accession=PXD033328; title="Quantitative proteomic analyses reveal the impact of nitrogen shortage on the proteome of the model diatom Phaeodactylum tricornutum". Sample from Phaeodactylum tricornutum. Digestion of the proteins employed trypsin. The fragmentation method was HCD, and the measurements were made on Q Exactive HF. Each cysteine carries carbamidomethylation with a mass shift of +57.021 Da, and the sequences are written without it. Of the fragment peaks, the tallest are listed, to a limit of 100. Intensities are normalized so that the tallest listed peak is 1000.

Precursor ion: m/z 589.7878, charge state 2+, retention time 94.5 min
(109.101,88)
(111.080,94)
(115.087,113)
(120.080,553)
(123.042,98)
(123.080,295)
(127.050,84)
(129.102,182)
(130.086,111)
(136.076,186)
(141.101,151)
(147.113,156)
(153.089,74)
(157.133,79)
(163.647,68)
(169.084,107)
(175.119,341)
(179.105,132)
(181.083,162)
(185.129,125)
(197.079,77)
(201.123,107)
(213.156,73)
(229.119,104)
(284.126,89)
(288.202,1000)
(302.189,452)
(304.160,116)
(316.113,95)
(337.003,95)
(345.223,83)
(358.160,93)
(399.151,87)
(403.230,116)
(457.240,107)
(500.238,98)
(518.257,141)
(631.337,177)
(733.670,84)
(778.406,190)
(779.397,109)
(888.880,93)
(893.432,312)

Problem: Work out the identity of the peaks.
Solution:
| m/z | ion |
|---|---|
| 175.119 | y(1) +R |
| 288.202 | y(2) +L |
| 403.230 | y(3) +D |
| 518.257 | y(4) +D |
| 631.337 | y(5) +L |
| 778.406 | y(6) +F |
| 893.432 | y(7) +D |
| 500.238 | y(4)-18 |
| 201.123 | int. DL-28 |
| 229.119 | int. DL |
| 120.080 | immonium F |

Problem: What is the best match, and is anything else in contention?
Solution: GDLDFLDDLR
Confidence in the match: firm

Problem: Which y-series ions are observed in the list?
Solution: y1, y2, y3, y4, y5, y6 and y7.

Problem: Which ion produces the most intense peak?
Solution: m/z 288.202 corresponds to y(2), i.e. the last 2 residues (LR), charge 1+.

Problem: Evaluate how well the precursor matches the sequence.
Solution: Referenced to the computed m/z of 589.7880, the error is -0.4 ppm.